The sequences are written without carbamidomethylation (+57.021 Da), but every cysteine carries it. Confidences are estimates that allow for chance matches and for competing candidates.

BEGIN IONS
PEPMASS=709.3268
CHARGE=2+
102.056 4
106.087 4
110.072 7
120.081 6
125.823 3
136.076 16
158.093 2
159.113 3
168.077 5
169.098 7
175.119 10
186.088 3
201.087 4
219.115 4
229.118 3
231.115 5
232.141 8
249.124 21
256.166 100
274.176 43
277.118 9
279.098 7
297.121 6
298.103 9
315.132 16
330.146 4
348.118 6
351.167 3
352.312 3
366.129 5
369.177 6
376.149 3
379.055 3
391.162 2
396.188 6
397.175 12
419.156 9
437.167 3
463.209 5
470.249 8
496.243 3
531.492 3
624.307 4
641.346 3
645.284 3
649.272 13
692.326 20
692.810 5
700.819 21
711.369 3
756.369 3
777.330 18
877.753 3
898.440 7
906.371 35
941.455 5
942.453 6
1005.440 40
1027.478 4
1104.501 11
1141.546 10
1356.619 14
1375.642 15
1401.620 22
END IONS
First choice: EFAENADK[Carbamyl]THGR (70%)
Peak assignments: 102.06 a1 | 110.07 H immonium | 120.08 F immonium | 158.09 y1-NH3 | 175.12 y1 | 232.14 y2 | 249.12 a2 | 277.12 b2 | 330.15 b3-H2O | 470.25 y4 | 641.35 y5 | 700.82 prec-NH3++ | 756.37 y6 | 941.46 y8 | 942.45 y8 13C | 1141.55 y10

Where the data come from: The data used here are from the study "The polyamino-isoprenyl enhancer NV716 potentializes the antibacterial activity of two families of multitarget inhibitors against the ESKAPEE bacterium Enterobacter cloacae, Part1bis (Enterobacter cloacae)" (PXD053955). Sample source (organism): Enterobacter cloacae. Experimental condition: strain: ATCC 23355; material: cell lysate; extract: streptavidin enrichment of click-labelled proteins. The digestion used trypsin. The data come from Q Exactive Plus. Multiply charged fragments may be listed at their singly charged m/z, since the data were charge-deconvoluted.